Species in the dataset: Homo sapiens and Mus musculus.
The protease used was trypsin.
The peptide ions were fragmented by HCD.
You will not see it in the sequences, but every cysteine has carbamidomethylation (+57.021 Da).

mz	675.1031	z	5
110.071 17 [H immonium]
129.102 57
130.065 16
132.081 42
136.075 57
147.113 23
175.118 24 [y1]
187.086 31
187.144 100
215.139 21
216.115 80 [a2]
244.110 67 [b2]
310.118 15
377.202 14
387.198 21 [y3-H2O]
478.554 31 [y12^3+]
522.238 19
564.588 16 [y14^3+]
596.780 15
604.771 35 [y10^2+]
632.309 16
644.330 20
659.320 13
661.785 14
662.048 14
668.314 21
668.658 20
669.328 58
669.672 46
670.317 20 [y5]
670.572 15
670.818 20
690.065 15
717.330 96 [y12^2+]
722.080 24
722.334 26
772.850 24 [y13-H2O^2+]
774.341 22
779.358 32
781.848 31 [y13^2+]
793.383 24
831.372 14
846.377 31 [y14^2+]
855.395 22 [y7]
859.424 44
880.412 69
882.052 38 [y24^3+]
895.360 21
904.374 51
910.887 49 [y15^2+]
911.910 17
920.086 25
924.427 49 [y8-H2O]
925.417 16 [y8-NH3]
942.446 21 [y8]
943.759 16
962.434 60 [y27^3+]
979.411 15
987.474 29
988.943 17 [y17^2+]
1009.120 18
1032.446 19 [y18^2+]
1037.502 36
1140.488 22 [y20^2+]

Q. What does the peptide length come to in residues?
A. Residues: 31.

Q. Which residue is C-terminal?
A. Arginine (R).

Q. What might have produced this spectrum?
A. GWNEGALGGHLSESGVEEEPQHESGQHQTER
Confidence: 99%
Lower-ranked matches: none close
Further peaks fit a co-eluting peptide: ERYGISSMIQSQEKPDR, 3+, precursor 675.34. Ions: y5 644.330, b7 793.383, y7 859.424, b9 1037.502